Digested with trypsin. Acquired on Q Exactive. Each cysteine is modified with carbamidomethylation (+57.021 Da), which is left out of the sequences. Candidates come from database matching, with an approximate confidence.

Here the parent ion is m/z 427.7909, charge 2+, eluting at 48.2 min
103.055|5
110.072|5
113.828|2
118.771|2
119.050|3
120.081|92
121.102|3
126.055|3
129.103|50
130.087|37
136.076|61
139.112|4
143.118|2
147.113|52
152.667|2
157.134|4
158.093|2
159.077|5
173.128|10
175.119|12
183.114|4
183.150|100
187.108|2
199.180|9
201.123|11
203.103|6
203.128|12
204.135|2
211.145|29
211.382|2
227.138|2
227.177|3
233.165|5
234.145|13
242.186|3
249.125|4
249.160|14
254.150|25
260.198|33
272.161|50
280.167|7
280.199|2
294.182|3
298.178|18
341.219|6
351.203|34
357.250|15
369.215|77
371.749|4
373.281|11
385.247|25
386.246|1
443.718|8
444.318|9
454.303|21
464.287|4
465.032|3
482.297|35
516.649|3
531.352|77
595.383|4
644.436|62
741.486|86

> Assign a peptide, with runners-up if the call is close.
IPLSAIIK - very strong, 99%

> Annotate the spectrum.
147.11	y_1 +K
260.20	y_2 +I
373.28	y_3 +I
444.32	y_4 +A
531.35	y_5 +S
644.44	y_6 +L
741.49	y_7 +P
211.15	b_2 +IP
482.30	b_5 +LSA
595.38	b_6 +I
129.10	y_1-H2O
130.09	y_1-NH3
242.19	y_2-H2O
464.29	b_5-H2O
183.15	a_2
454.30	a_5
159.08	internal SA
173.13	internal LS-CO
183.11	internal LS-H2O
199.18	internal II-CO
201.12	internal LS
227.18	internal II
254.15	internal LSA-H2O
272.16	internal LSA
280.17	internal PLS-H2O
298.18	internal PLS
369.22	internal PLSA
385.25	internal LSAI

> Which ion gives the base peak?
You are looking at a_2 at m/z 183.150, which corresponds to the first 2 residues (IP), charge 1+, minus CO.